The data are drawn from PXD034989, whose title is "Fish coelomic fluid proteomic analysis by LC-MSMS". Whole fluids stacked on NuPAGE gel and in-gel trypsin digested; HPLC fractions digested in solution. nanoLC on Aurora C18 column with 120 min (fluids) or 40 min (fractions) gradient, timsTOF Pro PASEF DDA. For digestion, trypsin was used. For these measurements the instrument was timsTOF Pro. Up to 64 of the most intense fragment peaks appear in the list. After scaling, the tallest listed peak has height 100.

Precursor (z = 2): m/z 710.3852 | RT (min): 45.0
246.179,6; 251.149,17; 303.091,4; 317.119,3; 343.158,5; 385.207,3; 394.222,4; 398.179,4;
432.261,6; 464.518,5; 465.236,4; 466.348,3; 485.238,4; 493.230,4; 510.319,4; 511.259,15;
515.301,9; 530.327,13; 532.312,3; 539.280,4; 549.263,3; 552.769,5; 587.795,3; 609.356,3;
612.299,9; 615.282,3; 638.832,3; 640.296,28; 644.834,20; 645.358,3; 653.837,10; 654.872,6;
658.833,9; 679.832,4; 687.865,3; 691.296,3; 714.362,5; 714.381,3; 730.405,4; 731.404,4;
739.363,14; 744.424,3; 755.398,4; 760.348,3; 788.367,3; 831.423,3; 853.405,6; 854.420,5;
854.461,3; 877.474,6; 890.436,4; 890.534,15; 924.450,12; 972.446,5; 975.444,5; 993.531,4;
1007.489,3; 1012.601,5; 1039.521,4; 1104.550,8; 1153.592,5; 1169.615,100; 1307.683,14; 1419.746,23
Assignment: IHYLFSEVNAVK
Posterior probability: 0.90
Modified residues: none; Chemical formula: C67H102N16O18; Calculated mass: 1418.7558 Da; Cleavages seen: 4 of 11; Stretches of unproven order: Y3-E7, V8-A10, V11-K12
Peak assignments: 246.179 -> y2, 251.149 -> b2, 343.158 -> int EVN, 530.327 -> y5, 587.795 -> b10^2, 644.834 -> y11-18^2, 653.837 -> y11^2, 890.436 -> b7, 1169.615 -> y10